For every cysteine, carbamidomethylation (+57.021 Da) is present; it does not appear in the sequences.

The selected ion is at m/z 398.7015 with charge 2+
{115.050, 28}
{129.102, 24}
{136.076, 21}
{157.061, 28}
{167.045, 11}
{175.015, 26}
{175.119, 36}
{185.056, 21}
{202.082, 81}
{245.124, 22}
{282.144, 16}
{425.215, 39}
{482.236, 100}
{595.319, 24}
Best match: NSIGSYR (0.50); alternatively NSLGSYR (0.50)
Leucine and isoleucine cannot be told apart here.
Peak assignments, assuming the first: y(4) at 482.236 | b(2) at 202.082 | y(3) at 425.215 | y(1) at 175.119 | y(5) at 595.319 | b(2)-NH3 at 185.056 | imm. Y at 136.076

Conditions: Organism: Equus caballus. The sample: material: synovial fluid; extract: ProteoMiner depleted. Enzymatic digestion was performed using trypsin. Instrument | Q Exactive.